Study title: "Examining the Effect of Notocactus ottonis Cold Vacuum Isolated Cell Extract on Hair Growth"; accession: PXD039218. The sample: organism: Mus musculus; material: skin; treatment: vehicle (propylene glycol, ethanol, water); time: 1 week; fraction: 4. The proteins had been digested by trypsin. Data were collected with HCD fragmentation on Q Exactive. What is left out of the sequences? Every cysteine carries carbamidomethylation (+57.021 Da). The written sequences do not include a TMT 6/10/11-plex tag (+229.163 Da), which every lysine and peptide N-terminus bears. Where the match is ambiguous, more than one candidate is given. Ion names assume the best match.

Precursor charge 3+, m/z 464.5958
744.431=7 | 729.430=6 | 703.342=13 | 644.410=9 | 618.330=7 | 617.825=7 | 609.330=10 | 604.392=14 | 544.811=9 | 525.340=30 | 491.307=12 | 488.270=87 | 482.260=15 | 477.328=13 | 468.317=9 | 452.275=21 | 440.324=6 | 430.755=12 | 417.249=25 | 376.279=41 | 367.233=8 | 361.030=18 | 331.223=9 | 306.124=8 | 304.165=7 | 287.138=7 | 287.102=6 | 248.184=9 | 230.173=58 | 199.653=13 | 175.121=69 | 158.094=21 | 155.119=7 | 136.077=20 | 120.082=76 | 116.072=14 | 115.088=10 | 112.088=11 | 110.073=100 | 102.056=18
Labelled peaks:
175.121 → y1+
304.165 → y2+
417.249 → y3+
703.342 → y6+
430.755 → b6++
488.270 → b7++
544.811 → b8++
609.330 → b9++
158.094 → y1-NH3+
287.138 → y2-NH3+
468.317 → b2-NH3+
525.340 → b3-NH3+
729.430 → b5-NH3+
287.102 → internal GND
102.056 → imm E
112.088 → imm R-NH3
120.082 → imm F
230.173 → whole tag
Best hit: RVGFGNDLER
Assignment confidence: confident
Formula: C57[13C]4H99N18[15N]O18
Calculated monoisotopic mass: 1390.7520 Da
Intensity explained: 56%
From protein: Myomesin-3 (Myom3, A2ABU4)
Precursor neutral mass: 1390.766 Da